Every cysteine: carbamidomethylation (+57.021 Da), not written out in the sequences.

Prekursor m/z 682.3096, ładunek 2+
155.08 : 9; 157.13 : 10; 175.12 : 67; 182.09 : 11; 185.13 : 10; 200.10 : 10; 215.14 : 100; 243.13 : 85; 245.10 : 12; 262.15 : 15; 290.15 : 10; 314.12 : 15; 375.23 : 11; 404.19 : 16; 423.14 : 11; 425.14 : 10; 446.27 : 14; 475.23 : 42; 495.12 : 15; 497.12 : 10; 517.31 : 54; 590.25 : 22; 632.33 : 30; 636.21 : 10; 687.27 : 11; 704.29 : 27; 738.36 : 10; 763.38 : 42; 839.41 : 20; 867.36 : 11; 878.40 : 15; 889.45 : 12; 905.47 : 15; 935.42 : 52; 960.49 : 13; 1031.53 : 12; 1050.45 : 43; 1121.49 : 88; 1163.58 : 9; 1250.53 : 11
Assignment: LEADGDMDAALSR
ID confidence: 99%
Formula: C54H90N16O23S
Calculated monoisotopic mass: 1362.6085 Da
Precursor error: -2.9 ppm
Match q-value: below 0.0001
Protein: Corrinoid adenosyltransferase (SPO0722, Q5LVH9)
Protein positions: 50-62
Measured neutral mass: 1362.605 Da
Order not fixed by the main ion series: none
Peak assignments: internal-AL-28 157.13 | y1 175.12 | internal-AL 185.13 | a2 215.14 | b2 243.13 | y2 262.15 | y3 375.23 | y4 446.27 | y5 517.31 | y6 632.33 | y7 763.38 | y8 878.40 | y9 935.42 | y10 1050.45 | y11 1121.49 | y12 1250.53

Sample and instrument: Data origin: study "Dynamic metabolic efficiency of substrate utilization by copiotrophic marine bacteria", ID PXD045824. The study covers Alteromonas macleodii and Ruegeria pomeroyi DSS-3. Recorded for this sample: strain: DSS-3; material: cells; medium: acetate. The peptides result from digestion with trypsin. Data acquired on Orbitrap Fusion.